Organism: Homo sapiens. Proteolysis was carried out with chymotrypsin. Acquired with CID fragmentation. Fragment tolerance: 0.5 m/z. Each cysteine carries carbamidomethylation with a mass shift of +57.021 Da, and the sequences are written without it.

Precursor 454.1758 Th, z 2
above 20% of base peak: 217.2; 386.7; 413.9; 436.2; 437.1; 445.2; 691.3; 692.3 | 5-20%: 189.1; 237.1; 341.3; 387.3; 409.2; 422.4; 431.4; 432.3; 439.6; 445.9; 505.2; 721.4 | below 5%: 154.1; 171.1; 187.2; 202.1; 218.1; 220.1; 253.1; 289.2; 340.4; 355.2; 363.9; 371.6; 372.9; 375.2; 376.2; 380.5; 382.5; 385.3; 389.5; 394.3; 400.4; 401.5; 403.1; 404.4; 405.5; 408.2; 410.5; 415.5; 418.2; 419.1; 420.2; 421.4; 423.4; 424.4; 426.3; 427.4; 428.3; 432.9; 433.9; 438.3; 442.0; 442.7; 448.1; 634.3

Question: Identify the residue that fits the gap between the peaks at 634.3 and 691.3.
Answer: The observed gap, 57.0, agrees with the residue mass of glycine (G), 57.0.

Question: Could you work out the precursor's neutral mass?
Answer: A neutral mass of 906.337 Da follows from (m/z − 1.00728) × 2.

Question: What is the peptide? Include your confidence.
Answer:
1) SEGEEHGY (0.99)

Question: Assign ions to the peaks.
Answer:
691.3: y(6)
445.2: precursor-H2O++
217.2: b(2)
692.3: y(6) M+1
189.1: a(2)
505.2: y(4)
403.1: b(4)
634.3: y(5)

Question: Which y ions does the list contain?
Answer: y4, y5 and y6.

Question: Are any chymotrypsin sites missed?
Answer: No, none.